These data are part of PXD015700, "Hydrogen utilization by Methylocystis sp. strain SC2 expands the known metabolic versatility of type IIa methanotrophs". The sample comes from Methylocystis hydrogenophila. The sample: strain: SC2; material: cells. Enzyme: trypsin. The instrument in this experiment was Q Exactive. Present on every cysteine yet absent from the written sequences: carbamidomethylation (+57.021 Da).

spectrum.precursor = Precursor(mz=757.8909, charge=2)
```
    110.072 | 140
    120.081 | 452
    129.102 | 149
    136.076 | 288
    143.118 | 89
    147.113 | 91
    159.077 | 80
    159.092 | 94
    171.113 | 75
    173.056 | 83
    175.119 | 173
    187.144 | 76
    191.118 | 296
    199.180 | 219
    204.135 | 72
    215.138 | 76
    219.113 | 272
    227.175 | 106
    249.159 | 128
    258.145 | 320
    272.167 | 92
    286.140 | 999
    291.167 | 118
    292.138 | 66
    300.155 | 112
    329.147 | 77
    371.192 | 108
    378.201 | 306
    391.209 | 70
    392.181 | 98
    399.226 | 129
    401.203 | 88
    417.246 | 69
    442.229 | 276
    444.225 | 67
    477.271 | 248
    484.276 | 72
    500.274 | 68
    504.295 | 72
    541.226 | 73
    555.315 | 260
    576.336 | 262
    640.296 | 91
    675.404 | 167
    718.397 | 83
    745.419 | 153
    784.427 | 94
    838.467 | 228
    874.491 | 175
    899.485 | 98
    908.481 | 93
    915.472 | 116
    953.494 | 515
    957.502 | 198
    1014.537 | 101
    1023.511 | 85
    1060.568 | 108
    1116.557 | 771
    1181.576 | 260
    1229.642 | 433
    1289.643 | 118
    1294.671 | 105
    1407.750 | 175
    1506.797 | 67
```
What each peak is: y1+ at 147.11 | y2+ at 204.14 | y3+ at 291.17 | y4+ at 378.20 | y5+ at 477.27 | y6+ at 576.34 | y7+ at 675.40 | y8+ at 838.47 | y9+ at 953.49 | y10+ at 1116.56 | y11+ at 1229.64 | b2+ at 173.06 | b3+ at 286.14 | b4+ at 399.23 | y1-H2O+ at 129.10 | a3+ at 258.15 | internal GI-CO at 143.12 | internal GI at 171.11 | internal IL-CO at 199.18 | internal IL at 227.18 | internal LYD at 392.18 | internal YDYV at 541.23 | imm. Y at 136.08
Candidate peptides:
1. DGILYDYVVVSSGK	confident
Calculated monoisotopic mass: 1513.7664 Da
Bond coverage: 12 of 13
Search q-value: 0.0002
From protein: FHA domain-containing protein (EHO51_14955, A0A3G8M7Q0)
Observed mass: 1513.767 Da
Stretches of unproven order: D1-G2